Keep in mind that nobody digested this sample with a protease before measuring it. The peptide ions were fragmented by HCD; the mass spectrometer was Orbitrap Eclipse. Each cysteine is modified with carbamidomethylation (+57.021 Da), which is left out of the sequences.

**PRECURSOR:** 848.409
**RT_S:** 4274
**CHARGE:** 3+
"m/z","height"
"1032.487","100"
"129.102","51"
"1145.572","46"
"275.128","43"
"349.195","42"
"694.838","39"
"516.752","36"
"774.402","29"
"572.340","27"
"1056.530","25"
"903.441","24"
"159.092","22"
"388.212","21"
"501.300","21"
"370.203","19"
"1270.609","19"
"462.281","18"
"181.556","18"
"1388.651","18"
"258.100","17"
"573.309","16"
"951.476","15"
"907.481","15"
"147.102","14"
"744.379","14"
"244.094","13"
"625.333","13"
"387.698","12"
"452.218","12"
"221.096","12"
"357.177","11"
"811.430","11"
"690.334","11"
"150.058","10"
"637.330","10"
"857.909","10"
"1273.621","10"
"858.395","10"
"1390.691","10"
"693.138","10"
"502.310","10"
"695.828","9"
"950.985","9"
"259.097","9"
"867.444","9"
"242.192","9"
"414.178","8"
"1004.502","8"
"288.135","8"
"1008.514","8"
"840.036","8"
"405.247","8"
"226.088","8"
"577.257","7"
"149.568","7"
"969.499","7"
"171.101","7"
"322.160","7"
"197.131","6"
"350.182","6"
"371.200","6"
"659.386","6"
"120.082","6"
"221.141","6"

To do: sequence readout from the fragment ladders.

The precursor ion (m/z 848.409, charge 3+) has a neutral mass of 2542.205 Da.

y series, reading in from the C-terminus, initial value water plus a proton (19.018):
y1 150.058: +131.040 = M
y2 221.096: +71.038 = A
y3 349.195: +128.099 = K
y4 462.281: +113.086 = L/I
y5 625.333: +163.052 = Y
y6 811.430: +186.097 = W
y8 969.499: +158.069 = a gap that could be A + S, or G + T
y9 1056.530: +87.031 = S
y11 1270.609: +214.079 = a gap that could be D + V
Delta mass, final y ion to intact peptide (MH+): 1272.60 = an unread stretch

For the b series, read from the N-terminus and start from a proton (1.007):
b2 275.128: +274.121 = a mass that would fit H + H
b3 388.212: +113.084 = L/I
b4 501.300: +113.088 = L/I
b5 572.340: +71.040 = A
b7 774.402: +202.062 = a gap that could be A + M, or D + S
b8 903.441: +129.039 = E
b9 1032.487: +129.046 = E
b10 1145.572: +113.085 = L/I
b11 1273.621: +128.049 = Q
b12 1388.651: +115.030 = D

Across the two ladders, b 1388.651 to the complement of y 1056.530: 99.04 = V

Reading, N- to C-terminus: [274.121 Da]LLA[202.062 Da]EELQDVS[158.069 Da]WYLKAM (unresolved stretches are given as masses). L stands for leucine or isoleucine, which have the same mass.

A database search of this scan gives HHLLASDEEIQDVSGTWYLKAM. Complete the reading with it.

- HH: calculated 274.118, observed 274.121
- SD: calculated 202.059, observed 202.062
- GT: calculated 158.069, observed 158.069
Calculated mass 2542.216 Da; observed 2542.205 Da.

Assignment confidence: secure, 99%
Ions assigned: 150.058 [y(1)+]; 159.092 [W immonium]; 221.096 [y(2)+]; 244.094 [int. QD]; 259.097 [int. EE]; 275.128 [b(2)+]; 288.135 [int. TW]; 349.195 [y(3)+]; 370.203 [b(3)-H2O+]; 387.698 [b(7)++]; 388.212 [b(3)+]; 452.218 [b(8)++]; 462.281 [y(4)+]; 501.300 [b(4)+]; 516.752 [b(9)++]; 572.340 [b(5)+]; 625.333 [y(5)+]; 637.330 [b(11)++]; 694.838 [b(12)++]; 744.379 [b(13)++]; 774.402 [b(7)+]; 811.430 [y(6)+]; 857.909 [b(16)-H2O++]; 858.395 [b(16)-NH3++]; 903.441 [b(8)+]; 951.476 [y(8)-H2O+]; 969.499 [y(8)+]; 1032.487 [b(9)+]; 1056.530 [y(9)+]; 1145.572 [b(10)+]; 1270.609 [y(11)+]; 1273.621 [b(11)+]; 1388.651 [b(12)+]